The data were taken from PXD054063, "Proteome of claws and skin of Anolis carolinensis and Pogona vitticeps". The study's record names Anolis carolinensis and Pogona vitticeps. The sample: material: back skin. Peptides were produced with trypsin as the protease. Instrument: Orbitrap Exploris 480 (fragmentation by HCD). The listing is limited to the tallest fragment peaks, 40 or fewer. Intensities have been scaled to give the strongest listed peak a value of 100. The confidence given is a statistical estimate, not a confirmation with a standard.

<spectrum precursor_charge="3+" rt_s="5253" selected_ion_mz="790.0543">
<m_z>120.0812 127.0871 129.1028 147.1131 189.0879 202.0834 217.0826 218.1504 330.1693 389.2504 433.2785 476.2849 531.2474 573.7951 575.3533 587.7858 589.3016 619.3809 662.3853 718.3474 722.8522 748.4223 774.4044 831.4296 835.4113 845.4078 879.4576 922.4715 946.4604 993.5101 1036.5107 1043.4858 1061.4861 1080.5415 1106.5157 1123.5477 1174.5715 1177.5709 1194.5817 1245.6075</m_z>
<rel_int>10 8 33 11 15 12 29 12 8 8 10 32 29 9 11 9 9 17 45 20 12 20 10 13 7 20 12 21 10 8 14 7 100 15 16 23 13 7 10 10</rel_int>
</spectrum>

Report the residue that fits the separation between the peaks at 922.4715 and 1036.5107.
Gap of 114.0392 observed, consistent with residue mass 114.0429 for asparagine (N).

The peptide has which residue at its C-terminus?
Lysine [K].

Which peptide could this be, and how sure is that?
- SELKMEIDDLASNMESVSK[Carbamyl]AK (high)

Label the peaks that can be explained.
129.1028,y1-H2O
147.1131,y1
189.0879,a2
202.0834,internal SN
217.0826,b2
218.1504,y2
330.1693,b3
389.2504,y3
476.2849,y4
531.2474,b9(2+)
575.3533,y5
587.7858,b10(2+)
589.3016,b5
662.3853,y6
718.3474,b6
774.4044,y7-NH3
831.4296,b7
922.4715,y8
946.4604,b8
1036.5107,y9
1061.4861,b9
1106.5157,y10-NH3
1123.5477,y10
1174.5715,b10
1194.5817,y11
1245.6075,b11

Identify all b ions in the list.
b2, b3, b5, b6, b7, b8, b9, b10 and b11.

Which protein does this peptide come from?
Myosin heavy chain 13 (LOC100555977, A0A803SPP2, Anolis carolinensis), residues 1224 to 1244 (shared; other genes: 2).

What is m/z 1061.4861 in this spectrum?
It is b9 at m/z 1061.4861: the first 9 residues (SELKMEIDD), charge 1+.

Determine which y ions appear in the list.
y1, y2, y3, y4, y5, y6, y8, y9, y10 and y11.